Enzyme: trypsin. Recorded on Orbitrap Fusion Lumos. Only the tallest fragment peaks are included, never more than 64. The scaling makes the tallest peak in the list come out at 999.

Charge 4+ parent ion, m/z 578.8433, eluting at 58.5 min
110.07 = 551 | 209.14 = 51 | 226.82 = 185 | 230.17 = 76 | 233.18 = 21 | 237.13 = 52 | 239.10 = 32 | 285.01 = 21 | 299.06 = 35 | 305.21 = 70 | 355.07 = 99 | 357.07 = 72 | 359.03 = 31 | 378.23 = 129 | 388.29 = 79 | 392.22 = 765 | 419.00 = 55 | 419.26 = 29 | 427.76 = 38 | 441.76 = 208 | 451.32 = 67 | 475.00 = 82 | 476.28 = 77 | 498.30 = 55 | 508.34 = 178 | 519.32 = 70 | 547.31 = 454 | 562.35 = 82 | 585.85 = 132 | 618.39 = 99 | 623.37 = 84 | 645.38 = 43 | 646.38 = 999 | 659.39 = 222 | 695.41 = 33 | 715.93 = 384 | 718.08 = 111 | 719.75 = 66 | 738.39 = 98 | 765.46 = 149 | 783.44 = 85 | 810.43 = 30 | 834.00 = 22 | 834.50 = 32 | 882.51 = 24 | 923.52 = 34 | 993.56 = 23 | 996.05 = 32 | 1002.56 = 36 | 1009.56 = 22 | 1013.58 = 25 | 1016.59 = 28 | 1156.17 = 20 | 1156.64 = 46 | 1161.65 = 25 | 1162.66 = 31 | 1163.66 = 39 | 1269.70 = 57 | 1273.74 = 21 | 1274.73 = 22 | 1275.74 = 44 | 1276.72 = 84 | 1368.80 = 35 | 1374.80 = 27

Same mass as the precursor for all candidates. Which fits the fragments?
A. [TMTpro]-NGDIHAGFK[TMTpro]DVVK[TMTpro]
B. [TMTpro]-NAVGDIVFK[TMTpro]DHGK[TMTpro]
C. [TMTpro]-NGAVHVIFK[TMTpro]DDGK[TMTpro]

The answer is C, [TMTpro]-NGAVHVIFK[TMTpro]DDGK[TMTpro]. Match counts for b and y ions: 3 for A, 6 for B and 18 for C.

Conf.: 0.99
Peaks accounted for:
646.38,b4
392.22,b5++
110.07,Imm-H
547.31,b3
715.93,y7++
659.39,y6++
441.76,b6++
508.34,y2
765.46,y8++
585.85,y5++
618.39,a4
738.39,y4
783.44,b5
623.37,y3
476.28,b2
305.21,tag ion
519.32,a3
451.32,y1
498.30,b7++
237.13,VH internal
209.14,VH-CO internal
695.41,FK[TMTpro]D internal
834.50,y9++ M+1
810.43,FK[TMTpro]DD internal
419.26,b1
882.51,b6
834.00,y9++